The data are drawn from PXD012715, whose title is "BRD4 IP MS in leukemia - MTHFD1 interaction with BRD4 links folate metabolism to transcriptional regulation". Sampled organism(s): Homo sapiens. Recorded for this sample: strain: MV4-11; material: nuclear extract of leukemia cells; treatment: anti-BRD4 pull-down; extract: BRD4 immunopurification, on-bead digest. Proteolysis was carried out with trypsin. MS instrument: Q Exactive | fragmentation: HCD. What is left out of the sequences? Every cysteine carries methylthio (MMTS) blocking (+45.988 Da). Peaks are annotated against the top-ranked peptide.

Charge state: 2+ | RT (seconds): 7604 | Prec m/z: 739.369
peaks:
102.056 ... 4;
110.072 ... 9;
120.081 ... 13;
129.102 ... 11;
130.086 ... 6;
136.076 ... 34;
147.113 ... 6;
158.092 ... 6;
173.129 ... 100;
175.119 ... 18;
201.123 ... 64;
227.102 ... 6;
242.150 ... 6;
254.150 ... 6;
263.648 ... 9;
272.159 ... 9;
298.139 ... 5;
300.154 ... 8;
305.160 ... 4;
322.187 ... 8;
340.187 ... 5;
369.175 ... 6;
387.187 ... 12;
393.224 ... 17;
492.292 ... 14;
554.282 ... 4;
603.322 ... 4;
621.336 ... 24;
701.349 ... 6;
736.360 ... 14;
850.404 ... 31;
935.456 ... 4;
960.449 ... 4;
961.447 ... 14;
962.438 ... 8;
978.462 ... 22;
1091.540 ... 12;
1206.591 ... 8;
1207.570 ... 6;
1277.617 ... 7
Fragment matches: 175.119: y1 +R, 322.187: y2 +F, 393.224: y3 +A, 492.292: y4 +V, 621.336: y5 +E, 736.360: y6 +D, 850.404: y7 +N, 978.462: y8 +Q, 1091.540: y9 +L, 1277.617: y11 +AD, 201.123: b2 +SL, 272.159: b3 +A, 387.187: b4 +D, 158.092: y1-NH3, 305.160: y2-NH3, 603.322: y5-H2O, 960.449: y8-H2O, 961.447: y8-NH3, 254.150: b3-H2O, 369.175: b4-H2O, 173.129: a2, 242.150: internal-LQ, 300.154: internal-LAD, 102.056: Imm-E, 120.081: Imm-F
Matches: {"SLADLQNDEVAFR": "secure, 99%"}
Modified residues: none | Matched intensity: 77% | Protein: Small ribosomal subunit protein eS1 (RPS3A, P61247) | Position in protein: 70-82 | Organism: Homo sapiens | Measured neutral mass: 1476.723 Da | Residues the ladder does not order: S1-L2